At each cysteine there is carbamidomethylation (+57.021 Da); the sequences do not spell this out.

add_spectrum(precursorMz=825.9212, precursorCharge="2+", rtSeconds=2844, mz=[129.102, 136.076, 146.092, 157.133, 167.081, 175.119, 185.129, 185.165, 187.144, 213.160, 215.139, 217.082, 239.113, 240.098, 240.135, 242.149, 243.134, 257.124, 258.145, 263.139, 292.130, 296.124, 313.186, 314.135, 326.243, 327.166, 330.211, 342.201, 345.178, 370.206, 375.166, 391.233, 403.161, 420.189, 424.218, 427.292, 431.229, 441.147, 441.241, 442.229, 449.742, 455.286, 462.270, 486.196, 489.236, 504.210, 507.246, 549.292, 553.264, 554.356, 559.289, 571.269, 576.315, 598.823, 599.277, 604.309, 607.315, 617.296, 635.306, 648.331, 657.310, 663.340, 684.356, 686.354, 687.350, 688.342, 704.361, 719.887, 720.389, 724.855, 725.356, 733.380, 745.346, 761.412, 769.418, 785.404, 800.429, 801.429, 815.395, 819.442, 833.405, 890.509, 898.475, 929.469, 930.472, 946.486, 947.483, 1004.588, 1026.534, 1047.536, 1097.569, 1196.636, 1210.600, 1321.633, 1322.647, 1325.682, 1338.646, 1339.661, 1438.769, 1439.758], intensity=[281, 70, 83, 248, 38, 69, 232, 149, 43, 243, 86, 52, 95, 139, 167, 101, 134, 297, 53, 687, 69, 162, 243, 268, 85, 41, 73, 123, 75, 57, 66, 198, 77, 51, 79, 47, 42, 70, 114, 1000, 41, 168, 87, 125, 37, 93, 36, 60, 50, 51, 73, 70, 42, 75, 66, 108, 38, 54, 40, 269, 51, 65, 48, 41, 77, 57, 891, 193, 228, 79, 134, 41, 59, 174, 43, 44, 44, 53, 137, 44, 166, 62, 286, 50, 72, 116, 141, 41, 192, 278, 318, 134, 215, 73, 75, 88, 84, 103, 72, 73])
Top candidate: ALQQYTLEPSEKPF (confident, 99%)
Mods: none; Formula: C76H115N17O24; Monoisotopic mass: 1649.8301 Da; Share of listed intensity explained: 51%; Protein: Coatomer subunit gamma-1 (COPG1, Q9Y678); Position in protein: 561-574; Taxon: Homo sapiens
Annotated peaks: imm. Y 136.08; a2 157.13; b2 185.13; y2 263.14; internal EPS-H2O 296.12; b3 313.19; internal EPS 314.14; internal SEK-H2O 327.17; internal SEK 345.18; internal LQQ 370.21; y3 391.23; internal QQY 420.19; b4-NH3 424.22; b4 441.24; internal PSEK 442.23; internal YTLE 507.25; a5 576.32; b5 604.31; y5 607.32; y6-H2O 686.35; b6-H2O 687.35; y6 704.36; y12-H2O(2+) 724.86; y12-H2O(2+) iso1 725.36; b7-H2O 800.43; y7-H2O 815.40; y7 833.41; b8-H2O 929.47; y8 946.49; b8 947.48; b9-H2O 1026.53; y9 1047.54; y10 1210.60; y11-NH3 1321.63; y11-NH3 iso1 1322.65; y11 1338.65; y11 iso1 1339.66

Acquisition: Organism of origin: Homo sapiens. The technique used to fragment the peptides was HCD.